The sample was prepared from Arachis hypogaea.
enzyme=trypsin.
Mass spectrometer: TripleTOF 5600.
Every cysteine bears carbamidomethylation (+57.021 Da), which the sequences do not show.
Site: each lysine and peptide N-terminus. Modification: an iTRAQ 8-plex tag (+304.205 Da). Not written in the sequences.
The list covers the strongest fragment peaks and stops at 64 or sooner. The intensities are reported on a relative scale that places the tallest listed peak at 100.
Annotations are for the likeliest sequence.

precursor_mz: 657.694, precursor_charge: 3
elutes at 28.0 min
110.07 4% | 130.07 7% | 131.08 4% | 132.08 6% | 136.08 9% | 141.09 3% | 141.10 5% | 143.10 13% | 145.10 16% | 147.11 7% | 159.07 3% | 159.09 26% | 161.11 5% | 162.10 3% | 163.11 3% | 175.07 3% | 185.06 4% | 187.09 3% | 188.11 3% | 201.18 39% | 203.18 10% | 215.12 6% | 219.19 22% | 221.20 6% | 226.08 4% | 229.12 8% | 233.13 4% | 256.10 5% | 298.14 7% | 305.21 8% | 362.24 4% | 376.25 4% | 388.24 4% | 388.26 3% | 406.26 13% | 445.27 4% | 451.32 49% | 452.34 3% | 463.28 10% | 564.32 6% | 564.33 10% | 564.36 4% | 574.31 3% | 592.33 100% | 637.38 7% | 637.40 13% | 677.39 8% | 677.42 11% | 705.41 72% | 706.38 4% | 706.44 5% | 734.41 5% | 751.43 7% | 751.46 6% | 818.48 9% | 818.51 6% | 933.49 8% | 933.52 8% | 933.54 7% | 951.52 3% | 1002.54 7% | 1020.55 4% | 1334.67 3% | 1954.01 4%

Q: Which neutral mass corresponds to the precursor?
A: From (m/z − 1.00728) × 3 we get 1970.060 Da.

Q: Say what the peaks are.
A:
131.08: internal-SA-CO
159.07: internal-SA
159.09: imm(W)
229.12: internal-ID
305.21: tag ion
406.26: b1
445.27: b2-H2O
451.32: y1
463.28: b2
564.33: a3
574.31: b3-H2O
592.33: b3
637.40: y2
705.41: b4
734.41: y3-NH3
818.48: b5
933.52: b6
951.52: y5
1002.54: b7-H2O
1020.55: b7
1334.67: b10

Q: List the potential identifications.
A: TGEIIDSAENWK
Certainty: almost certain